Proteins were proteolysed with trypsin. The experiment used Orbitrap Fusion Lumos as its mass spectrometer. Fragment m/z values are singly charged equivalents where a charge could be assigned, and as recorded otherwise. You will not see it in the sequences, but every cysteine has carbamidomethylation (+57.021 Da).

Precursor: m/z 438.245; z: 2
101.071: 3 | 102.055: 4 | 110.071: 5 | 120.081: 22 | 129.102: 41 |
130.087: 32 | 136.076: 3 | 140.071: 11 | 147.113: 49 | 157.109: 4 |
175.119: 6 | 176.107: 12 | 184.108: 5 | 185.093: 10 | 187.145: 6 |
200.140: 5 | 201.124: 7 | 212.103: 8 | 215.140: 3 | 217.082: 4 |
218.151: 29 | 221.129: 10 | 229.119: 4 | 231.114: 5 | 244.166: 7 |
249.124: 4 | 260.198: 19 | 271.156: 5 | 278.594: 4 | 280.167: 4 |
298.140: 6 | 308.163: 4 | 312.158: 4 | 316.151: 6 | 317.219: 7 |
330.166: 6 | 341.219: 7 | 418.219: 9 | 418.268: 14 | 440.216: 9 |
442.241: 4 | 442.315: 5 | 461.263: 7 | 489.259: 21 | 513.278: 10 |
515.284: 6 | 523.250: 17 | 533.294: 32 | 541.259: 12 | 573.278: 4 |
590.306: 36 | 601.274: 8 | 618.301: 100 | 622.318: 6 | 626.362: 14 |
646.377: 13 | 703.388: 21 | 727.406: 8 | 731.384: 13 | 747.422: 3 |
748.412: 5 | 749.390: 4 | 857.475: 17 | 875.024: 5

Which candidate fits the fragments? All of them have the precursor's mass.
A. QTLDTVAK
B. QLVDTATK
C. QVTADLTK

Candidate A, QTLDTVAK. Matches among the b and y ions: 7 for A, 3 for B and 2 for C.

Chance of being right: 99%
Marked peaks: y1 +K = 147.113 | y2 +A = 218.151 | y3 +V = 317.219 | y4 +T = 418.268 | y5 +D = 533.294 | y6 +L = 646.377 | y7 +T = 747.422 | y1-H2O = 129.102 | y1-NH3 = 130.087 | y2-H2O = 200.140 | y2-NH3 = 201.124 | y5-H2O = 515.284 | b2-H2O = 212.103 | b4-H2O = 440.216 | b5-H2O = 541.259 | a1 = 101.071 | DTV-H2O internal = 298.140 | TLD-H2O internal = 312.158 | DTV internal = 316.151 | TLD internal = 330.166